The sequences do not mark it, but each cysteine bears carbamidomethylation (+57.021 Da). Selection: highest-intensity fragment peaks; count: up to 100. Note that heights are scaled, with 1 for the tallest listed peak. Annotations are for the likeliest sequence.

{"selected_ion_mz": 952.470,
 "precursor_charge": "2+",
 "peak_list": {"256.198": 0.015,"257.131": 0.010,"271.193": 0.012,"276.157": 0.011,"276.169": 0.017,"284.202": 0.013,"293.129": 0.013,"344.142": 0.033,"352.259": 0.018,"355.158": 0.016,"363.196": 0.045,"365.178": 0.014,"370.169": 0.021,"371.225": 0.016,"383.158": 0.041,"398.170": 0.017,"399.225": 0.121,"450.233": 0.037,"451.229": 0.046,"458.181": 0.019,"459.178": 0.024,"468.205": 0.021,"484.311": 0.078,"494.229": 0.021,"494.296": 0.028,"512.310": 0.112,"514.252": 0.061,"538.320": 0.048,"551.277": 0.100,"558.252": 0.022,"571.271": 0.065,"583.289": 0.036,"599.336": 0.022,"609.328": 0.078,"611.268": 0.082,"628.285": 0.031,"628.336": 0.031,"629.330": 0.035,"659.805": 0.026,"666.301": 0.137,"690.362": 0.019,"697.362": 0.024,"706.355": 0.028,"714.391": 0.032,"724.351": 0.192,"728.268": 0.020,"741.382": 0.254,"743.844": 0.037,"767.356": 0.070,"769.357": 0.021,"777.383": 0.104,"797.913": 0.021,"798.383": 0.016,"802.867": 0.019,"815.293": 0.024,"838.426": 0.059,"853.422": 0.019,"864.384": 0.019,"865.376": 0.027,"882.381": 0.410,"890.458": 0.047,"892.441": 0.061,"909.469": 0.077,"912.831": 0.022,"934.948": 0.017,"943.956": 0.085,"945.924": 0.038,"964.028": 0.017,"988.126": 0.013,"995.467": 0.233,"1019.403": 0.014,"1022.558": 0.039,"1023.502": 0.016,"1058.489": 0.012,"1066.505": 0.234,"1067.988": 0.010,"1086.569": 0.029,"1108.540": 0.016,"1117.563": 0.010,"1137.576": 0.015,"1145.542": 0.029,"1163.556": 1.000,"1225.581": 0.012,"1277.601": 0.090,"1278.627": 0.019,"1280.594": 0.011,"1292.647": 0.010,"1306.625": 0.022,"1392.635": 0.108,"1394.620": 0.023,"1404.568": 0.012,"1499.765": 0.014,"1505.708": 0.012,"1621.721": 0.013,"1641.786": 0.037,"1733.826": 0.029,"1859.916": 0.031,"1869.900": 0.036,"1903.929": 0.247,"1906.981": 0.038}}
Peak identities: 256.198: a3, 276.169: y2, 284.202: b3, 363.196: y3, 398.170: internal-DNPA, 399.225: b4, 450.233: y4, 494.296: b5-H2O, 512.310: b5, 551.277: y5, 609.328: b6-H2O, 666.301: y6, 724.351: b7-NH3, 741.382: b7, 767.356: y7, 838.426: b8, 864.384: y8-H2O, 882.381: y8, 892.441: b9-NH3, 909.469: b9, 943.956: precursor-NH3++, 995.467: y9, 1022.558: b10, 1066.505: y10, 1137.576: b11, 1145.542: y11-H2O, 1163.556: y11, 1277.601: y12, 1392.635: y13, 1505.708: y14, 1733.826: y16, 1903.929: precursor
Ranked matches:
  GLLDLDNPALDTDTSSTR [secure, 99%]
Mods: none; Chemical formula: C78H130N22O33; Explained intensity: 69%; Bonds covered: 15 of 17; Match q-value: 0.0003; From protein: Fibronectin type III domain-containing protein 8 (Fndc8, Q9D2H8); Position in protein: 149-166; Measured neutral mass: 1902.925 Da

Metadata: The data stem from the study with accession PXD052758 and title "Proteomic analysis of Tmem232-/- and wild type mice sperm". Organism: Mus musculus. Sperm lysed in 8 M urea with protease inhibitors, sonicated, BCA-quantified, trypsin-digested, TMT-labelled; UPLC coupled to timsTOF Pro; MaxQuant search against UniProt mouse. Recorded for this sample: material: sperm from caudal epididymis; time: 8 weeks old; multiplexed genotypes: Tmem232 knockout and wild type. The protease used was trypsin. Instrument for these spectra: timsTOF Pro. The peak lists were processed by MaxQuant, which moves fragments of known charge to their 1+ m/z.